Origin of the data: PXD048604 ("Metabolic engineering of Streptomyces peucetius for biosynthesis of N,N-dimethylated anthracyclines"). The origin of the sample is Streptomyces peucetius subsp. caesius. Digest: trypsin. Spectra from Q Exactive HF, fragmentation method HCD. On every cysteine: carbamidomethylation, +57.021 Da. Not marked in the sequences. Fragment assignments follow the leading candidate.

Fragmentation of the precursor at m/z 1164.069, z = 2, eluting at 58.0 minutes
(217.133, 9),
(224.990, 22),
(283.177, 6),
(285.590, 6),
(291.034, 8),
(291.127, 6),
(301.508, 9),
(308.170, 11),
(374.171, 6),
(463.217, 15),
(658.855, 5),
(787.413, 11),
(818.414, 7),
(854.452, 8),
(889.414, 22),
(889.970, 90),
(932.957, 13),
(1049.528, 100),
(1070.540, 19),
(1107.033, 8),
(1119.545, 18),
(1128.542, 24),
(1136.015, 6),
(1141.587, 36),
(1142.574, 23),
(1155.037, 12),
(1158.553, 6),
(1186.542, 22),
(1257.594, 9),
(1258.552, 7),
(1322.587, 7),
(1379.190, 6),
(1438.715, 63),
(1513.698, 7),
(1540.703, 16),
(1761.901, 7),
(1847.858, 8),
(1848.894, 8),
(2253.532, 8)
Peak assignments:
463.217  y4+
787.413  y7+
1070.540  y9+
1141.587  y10+
1438.715  y13+
854.452  y15++
889.970  y16++
1049.528  y19++
1107.033  y20++
889.414  b9+
1186.542  b12+
1257.594  b13+
1540.703  b15+
932.957  b18++
1119.545  b21++
1761.901  y16-NH3+
1847.858  b18-NH3+
1158.553  a12+
1155.037  prec-H2O++
374.171  int PFE
Peptide matches:
- GGDGFDALRPAEAPWPARPFEA (fairly high, 90%)
Mods: none
Monoisotopic mass: 2326.1131 Da
Share of listed intensity explained: 73%
Backbone bonds with an ion: 10 of 21